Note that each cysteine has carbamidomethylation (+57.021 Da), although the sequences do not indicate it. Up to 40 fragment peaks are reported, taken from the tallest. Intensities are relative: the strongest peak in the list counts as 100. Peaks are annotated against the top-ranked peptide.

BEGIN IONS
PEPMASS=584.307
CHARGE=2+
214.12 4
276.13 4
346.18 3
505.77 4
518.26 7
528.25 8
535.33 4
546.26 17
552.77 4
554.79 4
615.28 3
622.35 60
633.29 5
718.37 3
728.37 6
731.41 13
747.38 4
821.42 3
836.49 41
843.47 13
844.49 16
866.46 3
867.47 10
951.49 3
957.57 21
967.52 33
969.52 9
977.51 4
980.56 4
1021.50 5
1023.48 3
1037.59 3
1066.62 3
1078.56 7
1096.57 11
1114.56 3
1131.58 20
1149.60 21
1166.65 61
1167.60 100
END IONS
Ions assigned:
1167.60,prec
622.35,y5
836.49,y6
967.52,y7
546.26,b4
1096.57,y8
528.25,b4-H2O
1078.56,y8-H2O
518.26,a4
728.37,b6-H2O
633.29,b5
1021.50,b8
535.33,y4
615.28,b5-H2O
Proposed peptide: AEMK[hydroxyisobutyryl]SIFQK (prob. 90%)
Mods: hydroxyisobutyrylation on K4 | Molecular formula: C52H86N12O16S | Intensity explained: 56% | Cleavages seen: 6 of 8 | From protein: Protein S100-G (S100g, P97816) | Neutral mass: 1166.599 Da | Peptide ends: one end was not made by the enzyme | Order not shown by the fragments: I6-Q8

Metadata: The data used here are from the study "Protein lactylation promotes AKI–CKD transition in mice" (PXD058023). Source species: Mus musculus. Recorded for this sample: material: kidney. enzyme=trypsin. Instrument = timsTOF Pro. Charge deconvolution was applied to those fragments whose charge was readable.